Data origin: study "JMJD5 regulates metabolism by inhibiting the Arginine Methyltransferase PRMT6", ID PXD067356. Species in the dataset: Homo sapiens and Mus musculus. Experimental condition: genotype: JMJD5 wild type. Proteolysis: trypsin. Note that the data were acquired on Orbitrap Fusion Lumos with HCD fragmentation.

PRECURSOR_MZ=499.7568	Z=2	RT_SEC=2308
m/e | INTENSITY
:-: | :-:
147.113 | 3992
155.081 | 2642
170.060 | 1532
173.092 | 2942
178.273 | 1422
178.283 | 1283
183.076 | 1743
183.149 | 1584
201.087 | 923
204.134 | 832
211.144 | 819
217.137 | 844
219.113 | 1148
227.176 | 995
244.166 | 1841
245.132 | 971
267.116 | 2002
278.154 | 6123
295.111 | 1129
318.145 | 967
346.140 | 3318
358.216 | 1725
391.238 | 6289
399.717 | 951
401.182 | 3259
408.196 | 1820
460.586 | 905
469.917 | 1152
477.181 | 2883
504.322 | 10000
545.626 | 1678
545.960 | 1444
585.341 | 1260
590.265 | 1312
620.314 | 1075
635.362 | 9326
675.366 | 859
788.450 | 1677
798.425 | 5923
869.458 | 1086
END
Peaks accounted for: 147.113 [y1], 173.092 [a2], 183.076 [b2-H2O], 201.087 [b2], 217.137 [int. ML-CO], 227.176 [int. LL], 245.132 [int. ML], 267.116 [int. YM-CO], 278.154 [y2], 295.111 [int. YM], 346.140 [b3-H2O], 358.216 [int. MLL], 391.238 [y3], 399.717 [y6²⁺], 408.196 [int. YML], 477.181 [b4-H2O], 504.322 [y4], 590.265 [b5-H2O], 635.362 [y5], 798.425 [y6], 869.458 [y7]
Sequences that fit: {"EAYMLLMK": 0.99}
Molecular formula: C45H75N9O12S2
Calculated monoisotopic mass: 997.4977 Da
Share of listed intensity explained: 71%
Backbone bonds with an ion: 7 of 7
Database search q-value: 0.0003